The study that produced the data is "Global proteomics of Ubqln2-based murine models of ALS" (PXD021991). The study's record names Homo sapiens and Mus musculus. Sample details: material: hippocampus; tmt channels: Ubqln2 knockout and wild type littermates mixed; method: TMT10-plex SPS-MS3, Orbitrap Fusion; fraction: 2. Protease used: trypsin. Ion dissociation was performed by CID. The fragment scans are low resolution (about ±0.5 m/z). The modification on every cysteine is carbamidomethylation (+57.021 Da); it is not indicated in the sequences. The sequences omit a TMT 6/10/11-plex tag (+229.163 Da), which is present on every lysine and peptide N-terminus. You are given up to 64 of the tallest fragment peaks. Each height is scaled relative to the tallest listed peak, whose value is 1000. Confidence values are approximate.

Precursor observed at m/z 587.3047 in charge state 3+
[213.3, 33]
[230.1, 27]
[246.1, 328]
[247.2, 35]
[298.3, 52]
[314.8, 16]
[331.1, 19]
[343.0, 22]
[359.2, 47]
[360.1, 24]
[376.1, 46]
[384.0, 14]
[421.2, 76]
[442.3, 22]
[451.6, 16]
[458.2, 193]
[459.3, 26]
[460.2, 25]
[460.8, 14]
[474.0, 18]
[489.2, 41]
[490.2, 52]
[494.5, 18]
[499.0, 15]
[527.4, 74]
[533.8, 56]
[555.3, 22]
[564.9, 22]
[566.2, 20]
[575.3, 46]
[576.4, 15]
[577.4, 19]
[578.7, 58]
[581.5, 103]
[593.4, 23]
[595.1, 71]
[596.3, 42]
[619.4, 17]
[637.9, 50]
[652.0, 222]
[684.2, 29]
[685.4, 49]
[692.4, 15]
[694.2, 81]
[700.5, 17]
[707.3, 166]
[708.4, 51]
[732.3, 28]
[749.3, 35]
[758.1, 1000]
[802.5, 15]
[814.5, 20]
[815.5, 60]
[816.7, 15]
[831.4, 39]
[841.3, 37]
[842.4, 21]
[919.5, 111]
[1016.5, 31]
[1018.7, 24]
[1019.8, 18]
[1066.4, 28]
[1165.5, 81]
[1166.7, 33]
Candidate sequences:
1. TYVNPDFVHPDAR (0.99)
Modifications: only the fixed ones; Elemental formula: C77[13C]4H119N20[15N]O23; Share of listed intensity explained: 68%; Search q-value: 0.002; Measured neutral mass: 1758.892 Da; Specificity: one end was not made by the enzyme
Fragment assignments:
y2	246.1
y3-H2O	343.0
y7(2+)	421.2
y4	458.2
y4 M+1	459.3
y9(2+)	527.4
b7(2+)	533.8
p-H2O(3+)	581.5
b3	593.4
b9(2+)	652.0
y6	694.2
b4	707.3
b4 M+1	708.4
b11(2+)	758.1
y7	841.3
y7 M+1	842.4
b6	919.5
b7	1066.4
b8	1165.5
b8 M+1	1166.7